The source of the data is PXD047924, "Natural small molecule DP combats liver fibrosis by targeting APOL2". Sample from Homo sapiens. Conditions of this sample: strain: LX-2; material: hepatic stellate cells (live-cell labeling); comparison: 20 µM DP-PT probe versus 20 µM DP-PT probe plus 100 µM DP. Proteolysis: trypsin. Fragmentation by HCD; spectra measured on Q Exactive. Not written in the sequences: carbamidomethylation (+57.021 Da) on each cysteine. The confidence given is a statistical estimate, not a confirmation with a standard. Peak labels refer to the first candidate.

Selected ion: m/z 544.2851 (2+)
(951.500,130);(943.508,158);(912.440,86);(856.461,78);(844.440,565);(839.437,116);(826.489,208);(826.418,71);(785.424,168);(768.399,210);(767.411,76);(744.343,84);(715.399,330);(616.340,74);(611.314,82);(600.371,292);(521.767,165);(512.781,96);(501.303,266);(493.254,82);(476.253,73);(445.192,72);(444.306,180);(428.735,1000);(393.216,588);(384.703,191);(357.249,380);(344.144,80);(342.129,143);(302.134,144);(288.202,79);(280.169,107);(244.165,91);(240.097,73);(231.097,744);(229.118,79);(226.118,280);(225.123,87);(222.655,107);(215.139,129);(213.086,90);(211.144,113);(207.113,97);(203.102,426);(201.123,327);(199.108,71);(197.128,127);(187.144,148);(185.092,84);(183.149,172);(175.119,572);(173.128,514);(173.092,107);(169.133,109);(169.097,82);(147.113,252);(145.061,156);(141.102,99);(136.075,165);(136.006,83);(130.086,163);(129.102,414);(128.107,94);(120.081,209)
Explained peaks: y1 +K = 147.113 | y3 +PL = 357.249 | y5 +GS = 501.303 | y6 +V = 600.371 | y7 +D = 715.399 | y8 +E = 844.440 | y9 +V = 943.508 | b1 +[Carbamyl]-T = 145.061 | y1-H2O = 129.102 | y1-NH3 = 130.086 | b2-H2O = 226.118 | internal VED = 344.144
Likeliest peptide: [Carbamyl]-TVEDVGSPLK 0.90
Calculated mass: 1086.5557 Da | Backbone bonds with an ion: 7 of 9 | Source protein: Integrin alpha-3 (ITGA3, P26006) | Location: 787-796 | Residues whose order the peaks leave open: G6-S7, P8-L9